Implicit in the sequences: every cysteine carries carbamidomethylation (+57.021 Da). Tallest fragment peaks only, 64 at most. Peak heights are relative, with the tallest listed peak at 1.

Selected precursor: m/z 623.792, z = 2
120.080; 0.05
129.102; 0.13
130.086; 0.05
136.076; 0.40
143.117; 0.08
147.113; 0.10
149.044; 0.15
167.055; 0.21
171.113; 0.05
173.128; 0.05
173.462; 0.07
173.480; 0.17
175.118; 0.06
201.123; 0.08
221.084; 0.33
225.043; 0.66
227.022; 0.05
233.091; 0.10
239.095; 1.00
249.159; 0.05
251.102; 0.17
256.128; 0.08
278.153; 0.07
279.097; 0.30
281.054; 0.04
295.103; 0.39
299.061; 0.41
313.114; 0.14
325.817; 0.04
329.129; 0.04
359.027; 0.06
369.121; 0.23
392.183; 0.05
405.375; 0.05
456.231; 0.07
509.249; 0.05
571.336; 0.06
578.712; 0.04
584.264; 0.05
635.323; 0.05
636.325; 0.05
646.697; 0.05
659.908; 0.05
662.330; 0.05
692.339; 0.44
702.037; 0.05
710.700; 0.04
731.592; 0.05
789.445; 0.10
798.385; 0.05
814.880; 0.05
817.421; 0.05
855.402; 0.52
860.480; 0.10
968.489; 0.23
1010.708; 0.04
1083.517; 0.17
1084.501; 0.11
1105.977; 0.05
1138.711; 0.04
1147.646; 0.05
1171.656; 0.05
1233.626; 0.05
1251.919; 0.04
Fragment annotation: y1 +K (147.113), y2 +M (278.153), y4 +K(+114.04)D (635.323), y5 +G (692.339), y6 +Y (855.402), y7 +L (968.489), y8 +D (1083.517), b2 +YD (279.097), b3 +L (392.183), y1-H2O (129.102), y1-NH3 (130.086), a2 (251.102), Y immonium (136.076)
Top candidate: YDLYGK(+114.04)DMK, probability 99%
Modified residues: a diglycine remnant of ubiquitin on K6
Backbone bonds with an ion: 7 of 8
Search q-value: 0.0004
Observed mass: 1245.569 Da

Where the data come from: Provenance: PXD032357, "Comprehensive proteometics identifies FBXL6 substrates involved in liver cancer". Sample: Mus musculus. The proteins had been digested by trypsin. Instrument: Orbitrap Fusion, HCD.